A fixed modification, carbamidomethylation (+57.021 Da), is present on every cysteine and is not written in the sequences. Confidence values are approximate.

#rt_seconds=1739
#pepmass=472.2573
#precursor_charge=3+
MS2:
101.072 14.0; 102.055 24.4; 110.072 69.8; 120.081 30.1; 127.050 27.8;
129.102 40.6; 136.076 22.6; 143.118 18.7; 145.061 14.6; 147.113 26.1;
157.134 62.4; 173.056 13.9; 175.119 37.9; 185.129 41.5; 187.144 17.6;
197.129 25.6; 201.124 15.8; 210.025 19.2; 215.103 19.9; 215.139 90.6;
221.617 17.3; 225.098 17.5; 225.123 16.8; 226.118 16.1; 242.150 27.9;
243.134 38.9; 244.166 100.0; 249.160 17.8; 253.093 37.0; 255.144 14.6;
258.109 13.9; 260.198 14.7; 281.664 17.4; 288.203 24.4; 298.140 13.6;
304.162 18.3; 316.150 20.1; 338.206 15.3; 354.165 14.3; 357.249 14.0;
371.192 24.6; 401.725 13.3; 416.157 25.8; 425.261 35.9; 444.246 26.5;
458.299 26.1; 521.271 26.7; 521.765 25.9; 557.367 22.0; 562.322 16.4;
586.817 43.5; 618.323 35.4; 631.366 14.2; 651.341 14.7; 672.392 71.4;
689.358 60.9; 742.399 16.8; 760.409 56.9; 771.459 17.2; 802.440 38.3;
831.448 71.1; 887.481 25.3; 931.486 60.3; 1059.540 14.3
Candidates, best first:
  IELQEIAGKEER (prob. 0.99)
Chemical formula: C60H103N17O22
Bonds covered: 9 of 11
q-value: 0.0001
Species: Homo sapiens
Explained peaks: 175.119 is y1 | 304.162 is y2 | 618.323 is y5 | 689.358 is y6 | 802.440 is y7 | 401.725 is y7(2+) | 931.486 is y8 | 1059.540 is y9 | 586.817 is y10(2+) | 651.341 is y11(2+) | 243.134 is b2 | 521.271 is y9-18(2+) | 521.765 is y9-17(2+) | 225.123 is b2-18 | 338.206 is b3-18 | 215.139 is a2 | 242.150 is internal-IAG | 371.192 is internal-ELQ | 101.072 is Q immonium | 102.055 is E immonium

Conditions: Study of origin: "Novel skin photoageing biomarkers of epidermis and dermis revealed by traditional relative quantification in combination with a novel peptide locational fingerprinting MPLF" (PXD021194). Biological source: Homo sapiens. Digest: trypsin. For these measurements the instrument was Q Exactive.